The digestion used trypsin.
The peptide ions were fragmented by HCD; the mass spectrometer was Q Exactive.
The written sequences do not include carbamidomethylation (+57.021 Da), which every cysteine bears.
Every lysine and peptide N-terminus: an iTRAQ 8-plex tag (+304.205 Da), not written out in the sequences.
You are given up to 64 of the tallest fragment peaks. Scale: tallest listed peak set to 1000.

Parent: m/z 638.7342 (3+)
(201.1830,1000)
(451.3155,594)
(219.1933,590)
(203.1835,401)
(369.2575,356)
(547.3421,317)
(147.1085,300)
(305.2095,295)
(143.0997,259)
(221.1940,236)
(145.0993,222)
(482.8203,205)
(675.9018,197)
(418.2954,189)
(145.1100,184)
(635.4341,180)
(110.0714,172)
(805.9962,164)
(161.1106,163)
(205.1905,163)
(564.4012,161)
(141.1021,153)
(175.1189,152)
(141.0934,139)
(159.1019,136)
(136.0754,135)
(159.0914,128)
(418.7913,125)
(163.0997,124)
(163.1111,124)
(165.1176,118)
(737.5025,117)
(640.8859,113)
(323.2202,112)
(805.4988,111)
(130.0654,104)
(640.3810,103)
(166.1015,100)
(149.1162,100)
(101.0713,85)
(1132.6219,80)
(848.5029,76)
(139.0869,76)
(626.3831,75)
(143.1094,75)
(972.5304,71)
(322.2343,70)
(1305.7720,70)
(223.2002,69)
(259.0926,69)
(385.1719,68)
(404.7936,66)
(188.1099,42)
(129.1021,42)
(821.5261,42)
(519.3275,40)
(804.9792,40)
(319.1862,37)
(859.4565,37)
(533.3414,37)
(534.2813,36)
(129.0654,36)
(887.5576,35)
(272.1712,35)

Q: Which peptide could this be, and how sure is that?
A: KVQEWAIK
Assignment confidence: 0.99

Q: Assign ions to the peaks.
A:
| m/z | ion |
|---|---|
| 451.3155 | y1 |
| 564.4012 | y2 |
| 635.4341 | y3 |
| 737.5025 | b1 |
| 369.2575 | b1++ |
| 418.7913 | b2++ |
| 482.8203 | b3++ |
| 547.3421 | b4++ |
| 640.3810 | b5++ |
| 675.9018 | b6++ |
| 101.0713 | Imm-Q |
| 159.0914 | Imm-W |
| 305.2095 | whole tag |
| 640.8859 | b5++ isotope |

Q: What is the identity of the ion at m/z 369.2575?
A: The ion at m/z 369.2575 is b1++, corresponding to the first residue (K), charge 2+.

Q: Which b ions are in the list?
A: b1, b2, b3, b4, b5 and b6.

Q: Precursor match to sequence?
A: Expected m/z 638.7362; deviation -3.1 ppm.